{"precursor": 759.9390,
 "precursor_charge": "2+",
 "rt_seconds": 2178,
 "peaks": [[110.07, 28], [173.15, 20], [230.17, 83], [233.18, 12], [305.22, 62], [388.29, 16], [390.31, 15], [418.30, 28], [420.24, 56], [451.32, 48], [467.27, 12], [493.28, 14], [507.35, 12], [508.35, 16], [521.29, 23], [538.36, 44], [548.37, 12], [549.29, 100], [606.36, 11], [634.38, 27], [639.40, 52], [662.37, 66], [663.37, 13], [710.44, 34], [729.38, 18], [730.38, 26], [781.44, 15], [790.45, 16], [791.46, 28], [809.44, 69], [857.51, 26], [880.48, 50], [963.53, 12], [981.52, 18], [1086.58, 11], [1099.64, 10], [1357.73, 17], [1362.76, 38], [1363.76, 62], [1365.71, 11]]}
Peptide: [TMTpro]-DEIFATSK[TMTpro]
Probability correct: 0.99
Theoretical neutral mass: 1517.8587 Da
Species: Mus musculus
Neutral mass: 1517.863 Da
Residues the ladder does not order: none
Identified fragments:
* 451.32 = y1
* 538.36 = y2
* 639.40 = y3
* 710.44 = y4
* 857.51 = y5
* 1099.64 = y7
* 420.24 = b1
* 549.29 = b2
* 662.37 = b3
* 809.44 = b4
* 880.48 = b5
* 981.52 = b6
* 963.53 = b6-H2O
* 521.29 = a2
* 634.38 = a3
* 305.22 = intact tag

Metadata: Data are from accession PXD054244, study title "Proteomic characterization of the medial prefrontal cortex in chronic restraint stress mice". Biological source: Mus musculus. The proteins were cleaved with trypsin. Analysis was carried out on Orbitrap Fusion Lumos.